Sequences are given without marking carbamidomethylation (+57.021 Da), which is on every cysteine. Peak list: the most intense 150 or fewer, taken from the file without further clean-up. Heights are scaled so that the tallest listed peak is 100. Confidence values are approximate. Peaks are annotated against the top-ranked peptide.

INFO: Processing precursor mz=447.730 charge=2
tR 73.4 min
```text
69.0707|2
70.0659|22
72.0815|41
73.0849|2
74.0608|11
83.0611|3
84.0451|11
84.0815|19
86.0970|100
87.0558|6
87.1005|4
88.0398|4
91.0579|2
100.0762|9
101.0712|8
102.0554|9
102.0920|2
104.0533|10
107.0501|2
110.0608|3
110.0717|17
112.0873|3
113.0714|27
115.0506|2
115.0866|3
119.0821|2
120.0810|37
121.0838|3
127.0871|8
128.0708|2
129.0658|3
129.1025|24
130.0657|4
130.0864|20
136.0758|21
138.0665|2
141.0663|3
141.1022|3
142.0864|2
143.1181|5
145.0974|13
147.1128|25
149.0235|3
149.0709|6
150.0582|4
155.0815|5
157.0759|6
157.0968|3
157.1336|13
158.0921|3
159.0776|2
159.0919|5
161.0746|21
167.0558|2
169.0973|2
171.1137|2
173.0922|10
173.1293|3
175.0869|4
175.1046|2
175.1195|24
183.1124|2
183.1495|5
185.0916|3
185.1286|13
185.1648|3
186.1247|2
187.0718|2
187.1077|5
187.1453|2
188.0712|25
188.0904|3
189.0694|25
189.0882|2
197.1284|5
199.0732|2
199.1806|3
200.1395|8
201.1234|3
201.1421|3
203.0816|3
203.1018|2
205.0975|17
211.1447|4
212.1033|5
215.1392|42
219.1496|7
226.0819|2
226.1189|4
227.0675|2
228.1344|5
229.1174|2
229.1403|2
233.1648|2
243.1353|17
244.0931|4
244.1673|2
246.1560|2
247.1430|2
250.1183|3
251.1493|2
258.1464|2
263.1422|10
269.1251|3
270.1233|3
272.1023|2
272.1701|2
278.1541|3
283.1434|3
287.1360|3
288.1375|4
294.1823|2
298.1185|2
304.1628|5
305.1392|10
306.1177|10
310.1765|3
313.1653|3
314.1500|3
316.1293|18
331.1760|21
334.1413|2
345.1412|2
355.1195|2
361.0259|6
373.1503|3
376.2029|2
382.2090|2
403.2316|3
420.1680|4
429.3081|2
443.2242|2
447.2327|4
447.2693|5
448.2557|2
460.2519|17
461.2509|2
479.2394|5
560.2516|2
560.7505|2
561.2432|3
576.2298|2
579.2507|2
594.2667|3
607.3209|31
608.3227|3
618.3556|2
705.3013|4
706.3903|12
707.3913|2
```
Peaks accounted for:
- V immonium, 72.0815
- F immonium, 120.0810
- y_5, 607.3209
- b_2, 189.0694
- y_1, 175.1195
- a_2, 161.0746
- y_4, 460.2519
- y_6, 706.3903
- E-H2O immonium, 84.0451
- M immonium, 104.0533
- E immonium, 102.0554
- y_2, 304.1628
- b_3, 288.1375
- y_2-NH3, 287.1360
- y_5 iso1, 608.3227
- R-NH3 immonium, 112.0873
- F immonium iso1, 121.0838
- y_1-NH3, 158.0921
- y_3, 403.2316
- V immonium iso1, 73.0849
- y_4-NH3, 443.2242
- y_6 iso1, 707.3913
- y_4 iso1, 461.2509
Top hit: GMVFGVER [0.99]
Mods: none
Theoretical neutral mass: 893.4429 Da
Intensity explained: 25%
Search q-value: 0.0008
From protein: Methyltransferase domain-containing protein (CELE_H20J04.9, Q4W5T6)
Species: Caenorhabditis elegans
Measured neutral mass: 893.445 Da

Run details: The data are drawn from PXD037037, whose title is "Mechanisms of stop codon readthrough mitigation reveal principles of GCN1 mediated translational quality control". The study covers Caenorhabditis elegans and Homo sapiens. Digestion of the proteins employed trypsin. Which instrument and fragmentation? Q Exactive HF and HCD.